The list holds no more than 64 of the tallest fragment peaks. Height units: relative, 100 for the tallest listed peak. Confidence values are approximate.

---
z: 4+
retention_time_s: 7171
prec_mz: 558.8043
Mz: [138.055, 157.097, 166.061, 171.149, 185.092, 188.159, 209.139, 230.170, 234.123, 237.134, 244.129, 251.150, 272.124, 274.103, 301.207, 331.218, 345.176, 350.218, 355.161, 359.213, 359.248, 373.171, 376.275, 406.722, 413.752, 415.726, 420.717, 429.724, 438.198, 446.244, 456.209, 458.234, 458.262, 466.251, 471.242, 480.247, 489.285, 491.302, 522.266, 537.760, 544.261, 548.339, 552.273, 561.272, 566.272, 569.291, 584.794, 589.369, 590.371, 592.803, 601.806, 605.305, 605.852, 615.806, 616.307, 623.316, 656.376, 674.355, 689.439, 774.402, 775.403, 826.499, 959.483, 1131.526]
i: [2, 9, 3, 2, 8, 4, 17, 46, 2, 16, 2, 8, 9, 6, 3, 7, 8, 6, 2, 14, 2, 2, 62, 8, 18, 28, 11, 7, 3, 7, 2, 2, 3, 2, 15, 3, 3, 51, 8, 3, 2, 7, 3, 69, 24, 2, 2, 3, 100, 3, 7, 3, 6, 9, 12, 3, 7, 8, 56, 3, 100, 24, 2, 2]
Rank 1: (tmt)-ESDIM(ox)TTNGVIHVVDK(tmt)
Reliability: very strong, 99%
PTMs: a TMT 6/10/11-plex tag on the N-terminus, oxidation on M5 and a TMT 6/10/11-plex tag on K16
Calculated monoisotopic mass: 2231.1873 Da
Mass error: +0.3 ppm
Matched intensity: 61%
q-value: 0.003
Protein: Periostin (POSTN, Q15063)
Residues: 611-626
Protein's organism: Homo sapiens
Neutral mass: 2231.188 Da
Order not fixed by the main ion series: M5-N8, G9-I11
Matched peaks:
376.275  y1
491.302  y2
590.371  y3
689.439  y4
826.499  y5
413.752  y5++
548.339  y8++
359.213  b1
446.244  b2
561.272  b3
674.355  b4
359.248  y1-NH3
959.483  b7-CH4SO
331.218  a1
157.097  internal-GV
209.139  internal-HV-CO
237.134  internal-HV
251.150  internal-IH
350.218  internal-VIH
230.170  cleaved tag

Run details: The origin of the sample is Homo sapiens. Sample conditions: material: lung tissue; clinical group: never-smoker lung adenocarcinoma without EGFR or ALK alteration; extract: tryptic peptides, high-pH reversed-phase fraction, global proteome; fraction: 1. Protease: trypsin. MS instrument: Q Exactive | fragmentation: HCD.